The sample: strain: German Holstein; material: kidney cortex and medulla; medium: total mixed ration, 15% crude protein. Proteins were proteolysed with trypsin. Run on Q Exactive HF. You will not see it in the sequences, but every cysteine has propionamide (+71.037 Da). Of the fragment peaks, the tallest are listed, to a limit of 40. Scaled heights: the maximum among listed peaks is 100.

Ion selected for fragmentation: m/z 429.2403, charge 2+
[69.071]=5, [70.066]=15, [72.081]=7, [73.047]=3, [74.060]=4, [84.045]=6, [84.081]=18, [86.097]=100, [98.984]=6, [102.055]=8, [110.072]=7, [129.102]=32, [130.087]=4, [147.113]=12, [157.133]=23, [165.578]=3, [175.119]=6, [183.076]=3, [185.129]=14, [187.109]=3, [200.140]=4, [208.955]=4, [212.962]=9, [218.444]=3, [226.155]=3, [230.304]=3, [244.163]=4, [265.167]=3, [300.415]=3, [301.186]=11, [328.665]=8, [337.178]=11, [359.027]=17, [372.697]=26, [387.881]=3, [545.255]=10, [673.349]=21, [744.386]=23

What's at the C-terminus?
Lysine, K.

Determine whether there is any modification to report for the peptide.
No.

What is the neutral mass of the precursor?
Take the m/z, subtract 1.00728, multiply what remains by 2, and you get 856.466 Da.

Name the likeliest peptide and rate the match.
#1 IAKDEGPK - 98%

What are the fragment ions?
147.113: y1 | 244.163: y2 | 301.186: y3 | 545.255: y5 | 673.349: y6 | 337.178: y6^2 | 744.386: y7 | 372.697: y7^2 | 185.129: b2 | 129.102: y1-H2O | 130.087: y1-NH3 | 226.155: y2-H2O | 328.665: y6-NH3^2 | 157.133: a2 | 200.140: internal AK | 70.066: imm. P | 84.045: imm. E-H2O | 84.081: imm. K-NH3 | 86.097: imm. L/I | 102.055: imm. E

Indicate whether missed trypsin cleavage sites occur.
Missed cleavage count: 1; located after K3.